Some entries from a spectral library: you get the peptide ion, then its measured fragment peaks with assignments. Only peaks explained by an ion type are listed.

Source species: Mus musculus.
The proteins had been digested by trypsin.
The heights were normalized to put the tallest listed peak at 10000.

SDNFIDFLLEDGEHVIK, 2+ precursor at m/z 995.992
110.072	959 "Imm-H"
120.081	2549 "Imm-F"
129.102	1085 "y1-H2O"
130.086	1050 "y1-NH3"
147.113	2050 "y1"
203.066	2465 "b2"
230.077	848 "DN internal"
234.124	2974 "NF-CO internal"
237.135	1338 "HV internal"
260.197	1544 "y2"
262.118	2046 "NF internal"
289.114	1381 "a3"
299.098	771 "b3-H2O"
317.109	10000 "b3"
324.130	1046 "GEH internal"
359.265	1034 "y3"
375.203	1051 "NFI internal"
376.186	2510 "FID internal"
377.145	759 "DNF internal"
423.198	1299 "GEHV internal"
436.182	6973 "a4"
447.151	1364 "b4-NH3"
464.177	9834 "b4"
496.324	3357 "y4"
549.267	1246 "a5"
560.236	1205 "b5-NH3"
577.259	1581 "b5"
675.263	1057 "b6-NH3"
682.388	4792 "y6"
692.291	966 "b6"
797.415	2896 "y7"
822.333	872 "b7-NH3"
839.354	1344 "b7"
908.444	1223 "y8-H2O"
926.457	4690 "y8"
952.441	856 "b8"
1039.542	7017 "y9"
1152.625	4111 "y10"
1299.695	3333 "y11"
1397.706	839 "y12-NH3"
1414.720	6401 "y12"
1415.722	7339 "y12 M+1"
1527.807	2137 "y13"
1528.803	2678 "y13 M+1"
Estimated confidence: confident

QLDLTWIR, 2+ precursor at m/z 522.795
101.071	516 "a1"
158.092	510 "y1-NH3"
159.092	874 "Imm-W"
175.119	4673 "y1"
197.128	4045 "LT-H2O internal"
201.123	1663 "LD-CO internal"
214.155	2693 "a2"
215.139	454 "LT internal"
224.139	1641 "b2-H2O"
225.123	1189 "b2-NH3"
229.118	558 "LD internal"
242.152	368 "b2"
271.177	786 "y2-NH3"
288.136	420 "TW internal"
288.202	1516 "y2"
312.157	571 "DLT-H2O internal"
330.167	317 "DLT internal"
339.166	1447 "b3-H2O"
340.149	952 "b3-NH3"
452.252	439 "b4-H2O"
453.233	327 "b4-NH3"
457.255	372 "y3-NH3"
474.282	3872 "y3"
513.789	7461 "prec-H2O^2"
554.284	623 "b5-NH3"
575.329	7998 "y4"
688.413	4138 "y5"
803.440	10000 "y6"
916.530	1384 "y7"
Estimated confidence: confident

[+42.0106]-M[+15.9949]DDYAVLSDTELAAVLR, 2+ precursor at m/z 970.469
102.055	383 "Imm-E"
136.076	2338 "Imm-Y"
162.058	242 "a1"
175.119	1906 "y1"
185.164	378 "VL-CO internal"
190.053	8022 "b1"
201.123	485 "LS internal"
213.158	376 "VL internal"
231.060	264 "DD internal"
235.106	445 "YA internal"
242.148	276 "AAV internal"
271.176	283 "y2-NH3"
288.202	1410 "y2"
305.079	709 "b2"
350.133	238 "DYA internal"
356.106	419 "b3-CH4SO"
387.272	1089 "y3"
394.124	1227 "DDY internal"
420.107	7261 "b3"
458.307	1515 "y4"
465.161	1153 "DDYA internal"
529.345	1100 "y5"
555.175	1968 "a4"
565.156	513 "b4-H2O"
583.170	7075 "b4"
636.196	452 "b5-H2O"
642.428	1100 "y6"
654.207	6904 "b5"
753.274	1929 "b6"
771.476	614 "y7"
866.354	283 "b7"
872.523	2194 "y8"
987.545	2372 "y9"
1056.558	446 "y10-H2O"
1074.577	7988 "y10"
1169.661	770 "y11-H2O"
1187.661	10000 "y11"
1286.729	4524 "y12"
1357.769	2478 "y13"
1520.821	422 "y14"
Estimated confidence: confident